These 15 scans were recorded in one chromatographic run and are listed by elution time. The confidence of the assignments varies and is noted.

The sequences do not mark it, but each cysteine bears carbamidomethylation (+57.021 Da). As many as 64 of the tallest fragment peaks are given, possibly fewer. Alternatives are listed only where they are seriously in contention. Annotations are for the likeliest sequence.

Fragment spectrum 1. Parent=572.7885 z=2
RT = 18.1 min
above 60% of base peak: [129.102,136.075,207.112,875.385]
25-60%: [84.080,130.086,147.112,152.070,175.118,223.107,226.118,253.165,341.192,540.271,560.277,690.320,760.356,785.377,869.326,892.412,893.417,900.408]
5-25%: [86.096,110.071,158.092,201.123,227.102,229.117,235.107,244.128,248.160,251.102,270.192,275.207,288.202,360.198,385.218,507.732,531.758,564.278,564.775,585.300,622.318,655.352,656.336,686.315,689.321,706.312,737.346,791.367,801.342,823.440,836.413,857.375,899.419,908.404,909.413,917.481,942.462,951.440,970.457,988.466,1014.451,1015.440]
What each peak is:
  86.096 L/I immonium
  158.092 y1-NH3
  175.118 y1
  253.165 b2-NH3
  270.192 b2
  360.198 y3
  385.218 b3
  507.732 y9-NH3^2+
  560.277 y5
  564.278 precursor-NH3^2+
  585.300 b5
  656.336 b6
  689.321 y6
  760.356 y7
  785.377 b7
  857.375 y8-H2O
  875.385 y8
  899.419 b8
  942.462 a9
  970.457 b9
  1014.451 y9-NH3
Potential peptides:
#1 LRDAEAENAR - high, 99%
Looks chimeric with: KDVDGAYM(ox)TK, charge 2, m/z 572.27; its peaks: y1 147.112, b2 244.128, y2 248.160, y6 686.315, y7 801.342, y8 900.408, y9 1015.440

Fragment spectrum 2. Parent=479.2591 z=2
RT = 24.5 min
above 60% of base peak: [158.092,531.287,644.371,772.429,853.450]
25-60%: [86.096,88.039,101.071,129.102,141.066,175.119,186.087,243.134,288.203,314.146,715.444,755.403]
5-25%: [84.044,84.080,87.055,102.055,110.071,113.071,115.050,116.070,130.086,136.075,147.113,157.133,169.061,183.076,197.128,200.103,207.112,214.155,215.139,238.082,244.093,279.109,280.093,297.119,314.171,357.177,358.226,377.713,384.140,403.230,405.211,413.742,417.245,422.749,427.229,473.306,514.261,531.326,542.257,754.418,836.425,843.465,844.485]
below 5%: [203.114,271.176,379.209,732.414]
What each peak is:
  84.044 Q-NH3 immonium
  86.096 L/I immonium
  87.055 a1
  88.039 D immonium
  101.071 Q immonium
  158.092 a2
  169.061 b2-NH3
  175.119 y1
  186.087 b2
  271.176 a3
  357.177 internal IQD
  377.713 y7-H2O^2+
  427.229 b4
  514.261 y5-NH3
  531.287 y5
  542.257 b5
  754.418 y7-H2O
  755.403 y7-NH3
  772.429 y7
  843.465 y8
Potential peptides:
#1 NAIQDIAGR - medium, 70%
#2 other - very low, 30%
Looks chimeric with: LEALKVER, charge 2, m/z 479.29; its peaks: b2 243.134, b3 314.171, y3 403.230, y4 531.326, y6 715.444, y7 844.485

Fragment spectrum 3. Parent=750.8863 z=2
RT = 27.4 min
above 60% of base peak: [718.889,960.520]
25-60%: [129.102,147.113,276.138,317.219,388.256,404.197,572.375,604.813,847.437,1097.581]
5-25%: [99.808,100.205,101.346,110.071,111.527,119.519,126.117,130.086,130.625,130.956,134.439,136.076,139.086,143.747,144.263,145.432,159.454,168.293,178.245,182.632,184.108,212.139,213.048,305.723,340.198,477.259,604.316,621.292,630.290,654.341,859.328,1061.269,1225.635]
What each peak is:
  110.071 H immonium
  129.102 y1-H2O
  130.086 y1-NH3
  147.113 y1
  212.139 b2-CH4SO
  276.138 b2
  317.219 y3
  340.198 b3-CH4SO
  388.256 y4
  404.197 b3
  477.259 b4-CH4SO
  572.375 y6
  604.316 y11-H2O^2+
  604.813 y11-NH3^2+
  621.292 b11^2+
  654.341 b5
  718.889 precursor-CH4SO^2+
  847.437 y8
  960.520 y9
  1097.581 y10
  1225.635 y11
Potential peptides:
#1 M(ox)KQHLCDALAGLK - high, 99%
From protein: 2-amino-3-ketobutyrate coenzyme A ligase (kbl, A0A2G9II59)
Location: 5-17

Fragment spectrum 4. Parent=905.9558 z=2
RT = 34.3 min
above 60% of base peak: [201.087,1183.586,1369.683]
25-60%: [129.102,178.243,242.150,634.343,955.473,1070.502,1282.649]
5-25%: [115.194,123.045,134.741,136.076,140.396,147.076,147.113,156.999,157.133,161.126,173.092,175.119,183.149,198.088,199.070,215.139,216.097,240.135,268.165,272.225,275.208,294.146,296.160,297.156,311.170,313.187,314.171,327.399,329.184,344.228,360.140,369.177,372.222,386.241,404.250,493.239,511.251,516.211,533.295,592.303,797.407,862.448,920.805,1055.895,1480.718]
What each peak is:
  129.102 y1-H2O
  136.076 Y immonium
  147.113 y1
  173.092 a2
  198.088 internal QS-H2O
  201.087 b2
  216.097 internal QS
  242.150 internal IQ
  275.208 y2
  296.160 b3-H2O
  311.170 internal IQS-H2O
  313.187 internal AIQ
  314.171 b3
  329.184 internal IQS
  360.140 internal TEE
  386.241 y3-H2O
  404.250 y3
  511.251 b5-H2O
  533.295 y4
  592.303 y10^2+
  634.343 y5
  797.407 y6
  955.473 y8
  1070.502 y9
  1183.586 y10
  1282.649 y11
  1369.683 y12
  1480.718 y13-NH3
Potential peptides:
#1 EAIQSVLDGTYTEEKK - high, 99%

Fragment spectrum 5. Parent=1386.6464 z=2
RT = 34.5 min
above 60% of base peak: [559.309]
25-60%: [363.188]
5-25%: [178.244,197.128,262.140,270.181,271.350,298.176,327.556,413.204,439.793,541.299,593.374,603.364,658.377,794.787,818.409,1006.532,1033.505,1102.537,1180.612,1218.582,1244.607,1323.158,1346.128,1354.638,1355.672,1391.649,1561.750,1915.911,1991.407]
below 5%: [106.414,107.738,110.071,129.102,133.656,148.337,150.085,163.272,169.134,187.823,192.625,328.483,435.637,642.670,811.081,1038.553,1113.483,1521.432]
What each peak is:
  110.071 H immonium
  129.102 a2
  169.134 internal VP-CO
  197.128 internal VP
  262.140 y2
  270.181 b3
  298.176 internal PVT
  363.188 y3
  413.204 internal PVTD
  541.299 y5-H2O
  559.309 y5
  603.364 b6-H2O
  658.377 y6
  818.409 y7
  1033.505 y9
  1102.537 b10
  1180.612 b12-CH4SO
  1218.582 y11
  1244.607 b12
  1354.638 precursor-CH4SO^2+
  1391.649 b13
  1561.750 b15-CH4SO
Potential peptides:
#1 GVILTHGM(ox)YNAAM(ox)YANSQCVPVTDK - fairly high, 90%

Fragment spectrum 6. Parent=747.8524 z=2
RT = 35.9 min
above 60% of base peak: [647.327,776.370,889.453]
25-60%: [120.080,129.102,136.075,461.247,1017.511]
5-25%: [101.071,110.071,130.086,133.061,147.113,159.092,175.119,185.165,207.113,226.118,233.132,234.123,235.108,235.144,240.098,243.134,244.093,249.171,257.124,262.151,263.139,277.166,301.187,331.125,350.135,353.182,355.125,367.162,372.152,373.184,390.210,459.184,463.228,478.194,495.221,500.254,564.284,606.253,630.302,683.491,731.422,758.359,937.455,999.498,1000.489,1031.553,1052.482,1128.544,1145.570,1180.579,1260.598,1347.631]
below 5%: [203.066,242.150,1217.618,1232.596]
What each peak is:
  101.071 Q immonium
  120.080 F immonium
  159.092 W immonium
  175.119 y1
  203.066 internal SD
  207.113 a2
  235.108 b2
  242.150 internal QL
  243.134 internal LE
  244.093 internal DQ
  257.124 internal QQ
  262.151 y2
  331.125 internal SDQ
  350.135 b3
  372.152 internal DQQ
  373.184 y3-NH3
  390.210 y3
  459.184 internal SDQQ
  461.247 y4
  478.194 b4
  500.254 y8-H2O^2+
  564.284 y9-H2O^2+
  606.253 b5
  630.302 y5-NH3
  647.327 y5
  758.359 y6-H2O
  776.370 y6
  889.453 y7
  999.498 y8-H2O
  1000.489 y8-NH3
  1017.511 y8
  1128.544 y9-NH3
  1145.570 y9
  1260.598 y10
  1347.631 y11
Potential peptides:
#1 FSDQQLEWAQSR - high, 99%

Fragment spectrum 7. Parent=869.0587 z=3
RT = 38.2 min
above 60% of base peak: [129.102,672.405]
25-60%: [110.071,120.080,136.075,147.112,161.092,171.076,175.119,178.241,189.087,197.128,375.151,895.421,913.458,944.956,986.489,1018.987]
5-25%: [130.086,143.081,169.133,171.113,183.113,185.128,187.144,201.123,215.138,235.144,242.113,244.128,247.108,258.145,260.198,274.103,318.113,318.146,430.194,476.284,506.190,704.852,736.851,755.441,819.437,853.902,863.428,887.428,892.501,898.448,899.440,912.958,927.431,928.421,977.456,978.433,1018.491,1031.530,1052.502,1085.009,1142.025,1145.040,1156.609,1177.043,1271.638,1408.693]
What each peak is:
  110.071 H immonium
  120.080 F immonium
  136.075 Y immonium
  161.092 a2
  171.076 b2-H2O
  175.119 y1
  189.087 b2
  242.113 b3-H2O
  274.103 internal SAD
  318.113 internal ADM
  318.146 internal VM(ox)A
  375.151 b4
  476.284 y4
  506.190 b5
  672.405 y6
  704.852 y12-CH4SO^2+
  736.851 y12^2+
  755.441 y7-CH4SO
  819.437 y7
  853.902 y14^2+
  892.501 y8-CH4SO
  1156.609 y10-CH4SO
  1271.638 y11-CH4SO
  1408.693 y12-CH4SO
Potential peptides:
#1 TSADMFVM(ox)AYHDTYHM(ox)PVSITR - fairly high, 90%

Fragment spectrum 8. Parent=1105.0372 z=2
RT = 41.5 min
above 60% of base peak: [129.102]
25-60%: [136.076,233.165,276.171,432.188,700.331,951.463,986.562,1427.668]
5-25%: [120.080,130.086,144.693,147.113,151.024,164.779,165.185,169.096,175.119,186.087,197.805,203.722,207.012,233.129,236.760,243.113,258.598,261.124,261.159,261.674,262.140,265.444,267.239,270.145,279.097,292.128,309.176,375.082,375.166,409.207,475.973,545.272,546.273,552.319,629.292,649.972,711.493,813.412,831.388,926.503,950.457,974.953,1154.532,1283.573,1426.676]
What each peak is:
  120.080 F immonium
  129.102 y1-H2O
  130.086 y1-NH3
  136.076 Y immonium
  147.113 y1
  233.165 a2
  261.159 b2
  262.140 y2
  292.128 internal AGY
  409.207 y3
  552.319 b4
  629.292 y5
  700.331 y6
  813.412 y7
  926.503 y8
  974.953 y16^2+
  1154.532 b9
  1283.573 b10
Potential peptides:
#1 IFKYDEDKDELIAGYFDK - low, 50%
#2 LFKYDEDKDELIAGYFDK - low, 50%
These differ only by I and L, which have the same mass.

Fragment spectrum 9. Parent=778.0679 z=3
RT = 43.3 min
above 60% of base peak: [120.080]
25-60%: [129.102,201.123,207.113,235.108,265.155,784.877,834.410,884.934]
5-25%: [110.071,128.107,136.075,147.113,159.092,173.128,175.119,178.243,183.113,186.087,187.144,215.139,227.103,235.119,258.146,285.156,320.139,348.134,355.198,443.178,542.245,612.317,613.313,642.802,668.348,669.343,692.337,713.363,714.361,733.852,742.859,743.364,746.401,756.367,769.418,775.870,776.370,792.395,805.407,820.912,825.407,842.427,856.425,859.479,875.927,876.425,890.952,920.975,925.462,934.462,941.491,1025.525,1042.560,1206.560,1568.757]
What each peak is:
  120.080 F immonium
  173.128 a2
  183.113 b2-H2O
  201.123 b2
  265.155 y2
  285.156 internal VQG
  355.198 internal PEK
  443.178 internal PSEE
  542.245 internal PSEEV
  669.343 b12-H2O^2+
  733.852 b13-H2O^2+
  742.859 b13^2+
  743.364 b13^2+ isotope
  792.395 b14^2+
  856.425 b15^2+
  875.927 b16-H2O^2+
  876.425 b16-NH3^2+
  884.934 b16^2+
  925.462 b17-H2O^2+
  934.462 b17^2+
  941.491 b8
  1025.525 b9-NH3
Potential peptides:
#1 VTPEKKEETPSEEVQGVISFV - fairly high, 90%
From protein: Cell division protein FtsZ (ftsZ, A0A1P8JI24)
Location: 416-436

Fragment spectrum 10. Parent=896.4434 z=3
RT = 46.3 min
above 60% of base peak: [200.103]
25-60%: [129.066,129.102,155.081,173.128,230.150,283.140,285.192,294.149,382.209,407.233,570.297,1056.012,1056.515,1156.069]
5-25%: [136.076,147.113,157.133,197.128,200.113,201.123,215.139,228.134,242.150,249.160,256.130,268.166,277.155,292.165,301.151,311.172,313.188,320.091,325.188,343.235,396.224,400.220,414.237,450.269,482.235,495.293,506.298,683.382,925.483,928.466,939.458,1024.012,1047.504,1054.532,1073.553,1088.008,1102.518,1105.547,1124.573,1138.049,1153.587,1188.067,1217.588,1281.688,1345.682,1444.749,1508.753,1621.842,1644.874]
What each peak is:
  129.066 b2
  129.102 y1-H2O
  136.076 Y immonium
  147.113 y1
  200.103 b3
  230.150 y2-CH4SO
  242.150 internal GAI
  285.192 a4
  294.149 y2
  313.188 b4
  320.091 internal GDM(ox)
  343.235 y3-CH4SO
  396.224 b5-H2O
  407.233 y3
  414.237 b5
  495.293 b6-H2O
  506.298 y4-CH4SO
  570.297 y4
  683.382 y5
  925.483 y7
  928.466 y14^2+
  1054.532 y8
  1056.012 y17-CH4SO^2+
  1056.515 y17-CH4SO^2+ isotope
  1088.008 y17^2+
  1153.587 y9-CH4SO
  1156.069 y19-CH4SO^2+
  1188.067 y19^2+
  1217.588 y9
  1281.688 y10-CH4SO
  1345.682 y10
  1444.749 y11-CH4SO
  1508.753 y11
  1621.842 y12
  1644.874 y13-CH4SO
Potential peptides:
#1 AGAITVGDM(ox)FSLYKYENQLYIM(ox)K - high, 99%

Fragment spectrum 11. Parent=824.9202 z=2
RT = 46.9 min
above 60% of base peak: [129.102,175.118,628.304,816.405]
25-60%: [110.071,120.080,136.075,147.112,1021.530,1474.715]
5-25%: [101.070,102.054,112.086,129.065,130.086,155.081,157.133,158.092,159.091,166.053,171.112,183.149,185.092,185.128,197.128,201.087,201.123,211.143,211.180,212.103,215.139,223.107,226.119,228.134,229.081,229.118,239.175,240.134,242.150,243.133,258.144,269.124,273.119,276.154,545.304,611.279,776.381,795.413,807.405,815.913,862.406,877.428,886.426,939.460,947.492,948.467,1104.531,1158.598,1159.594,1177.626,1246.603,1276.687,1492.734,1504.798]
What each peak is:
  102.054 E immonium
  112.086 R-NH3 immonium
  120.080 F immonium
  157.133 internal AL-CO
  158.092 y1-NH3
  175.118 y1
  185.128 internal AL
  201.087 internal EA
  201.123 internal ID-CO
  215.139 internal IE-CO
  228.134 internal NI
  229.118 internal ID
  243.133 internal IE
  269.124 b2-NH3
  273.119 y2-NH3
  545.304 y5
  611.279 b5-NH3
  628.304 b5
  815.913 precursor-H2O^2+
  816.405 precursor-NH3^2+
  862.406 b7
  1021.530 y9
  1104.531 b9
  1246.603 b11
  1474.715 b13
  1492.734 y13
Potential peptides:
#1 RENIDSFIEAALDR - fairly high, 90%

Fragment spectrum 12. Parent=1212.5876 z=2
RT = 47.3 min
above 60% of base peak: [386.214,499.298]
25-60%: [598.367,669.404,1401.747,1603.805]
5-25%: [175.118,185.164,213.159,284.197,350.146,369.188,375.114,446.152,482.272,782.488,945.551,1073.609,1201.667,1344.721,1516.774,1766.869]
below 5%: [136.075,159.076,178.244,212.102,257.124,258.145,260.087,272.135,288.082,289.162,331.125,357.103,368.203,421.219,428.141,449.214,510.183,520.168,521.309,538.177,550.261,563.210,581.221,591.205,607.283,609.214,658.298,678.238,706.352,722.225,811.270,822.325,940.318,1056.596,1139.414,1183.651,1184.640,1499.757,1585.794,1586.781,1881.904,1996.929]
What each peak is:
  136.075 Y immonium
  159.076 internal AS
  175.118 y1
  185.164 internal VL-CO
  212.102 internal PN
  213.159 internal VL
  257.124 internal QQ
  260.087 internal SGD
  272.135 y2-NH3
  284.197 internal LAV
  288.082 internal GDD
  289.162 y2
  331.125 internal ASGD
  368.203 y3-H2O
  369.188 y3-NH3
  375.114 internal SGDD
  386.214 y3
  482.272 y4-NH3
  499.298 y4
  598.367 y5
  669.404 y6
  782.488 y7
  945.551 y8
  1073.609 y9
  1184.640 y10-NH3
  1201.667 y10
Potential peptides:
#1 IIASGDDYSDGEQQYLAVLPNR - fairly high, 90%

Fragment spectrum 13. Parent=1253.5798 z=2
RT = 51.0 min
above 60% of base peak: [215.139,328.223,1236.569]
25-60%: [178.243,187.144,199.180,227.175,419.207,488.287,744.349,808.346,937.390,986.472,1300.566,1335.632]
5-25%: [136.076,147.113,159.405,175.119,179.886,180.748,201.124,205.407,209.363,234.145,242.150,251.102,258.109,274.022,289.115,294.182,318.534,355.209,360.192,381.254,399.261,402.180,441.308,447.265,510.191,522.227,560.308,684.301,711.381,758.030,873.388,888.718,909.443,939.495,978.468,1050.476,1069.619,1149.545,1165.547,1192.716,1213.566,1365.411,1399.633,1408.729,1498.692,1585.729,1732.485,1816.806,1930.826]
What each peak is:
  136.076 Y immonium
  175.119 y1
  187.144 a2
  215.139 b2
  328.223 b3
  355.209 y3-CH4SO
  402.180 y3-NH3
  419.207 y3
  441.308 b4
  744.349 y7-CH4SO
  808.346 y7
  873.388 y8-CH4SO
  937.390 y8
  986.472 y9-CH4SO
  1050.476 y9
  1236.569 y11-CH4SO
  1300.566 y11
  1335.632 y12-CH4SO
  1399.633 y12
  1498.692 y13-CH4SO
  1585.729 y14-CH4SO
Potential peptides:
#1 TLIIADDDSYVSYLEGCTAPM(ox)R - fairly high, 90%

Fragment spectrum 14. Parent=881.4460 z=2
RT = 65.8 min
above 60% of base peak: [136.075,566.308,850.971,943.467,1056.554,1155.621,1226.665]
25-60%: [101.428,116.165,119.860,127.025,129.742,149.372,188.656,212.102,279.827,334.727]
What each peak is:
  136.075 Y immonium
  566.308 y4
  943.467 y7
  1056.554 y8
  1155.621 y9
  1226.665 y10
Potential peptides:
#1 DGSYLAVLYVDFFPR - fairly high, 90%

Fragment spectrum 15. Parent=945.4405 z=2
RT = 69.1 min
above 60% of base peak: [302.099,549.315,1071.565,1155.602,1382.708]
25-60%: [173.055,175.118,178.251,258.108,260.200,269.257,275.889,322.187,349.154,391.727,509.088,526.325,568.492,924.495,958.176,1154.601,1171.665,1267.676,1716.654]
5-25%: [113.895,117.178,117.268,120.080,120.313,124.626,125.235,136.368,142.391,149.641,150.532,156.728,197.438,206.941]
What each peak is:
  120.080 F immonium
  173.055 b2
  175.118 y1
  258.108 internal GEA
  302.099 b3
  322.187 y2
  549.315 y4
  924.495 y7
  1071.565 y8
  1154.601 y9-CH4SO
  1155.602 y9-CH4SO isotope
  1267.676 y10-CH4SO
  1382.708 y11-CH4SO
Potential peptides:
#1 DGEAADIM(ox)FFIDNIFR - fairly high, 90%
From protein: ATP synthase subunit beta (atpD, A0A0H5B424)
Location: 274-289

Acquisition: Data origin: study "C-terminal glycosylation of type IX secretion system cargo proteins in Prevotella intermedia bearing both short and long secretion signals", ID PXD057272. The sample comes from Prevotella intermedia ATCC 25611 = DSM 20706. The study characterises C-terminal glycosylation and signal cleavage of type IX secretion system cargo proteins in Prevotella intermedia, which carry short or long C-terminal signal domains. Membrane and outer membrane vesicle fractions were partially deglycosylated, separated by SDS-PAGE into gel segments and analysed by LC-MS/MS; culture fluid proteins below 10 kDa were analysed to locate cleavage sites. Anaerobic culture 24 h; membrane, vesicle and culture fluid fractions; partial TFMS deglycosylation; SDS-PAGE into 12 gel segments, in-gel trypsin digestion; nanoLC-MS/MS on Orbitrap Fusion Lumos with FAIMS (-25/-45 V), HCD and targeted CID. Sample details: strain: ATCC 25611; medium: brain-heart infusion and tryptic soy broth with hemin, vitamin K and cysteine; time: 24 h growth. Proteolytic enzyme: trypsin. The measurements were made on Orbitrap Fusion Lumos.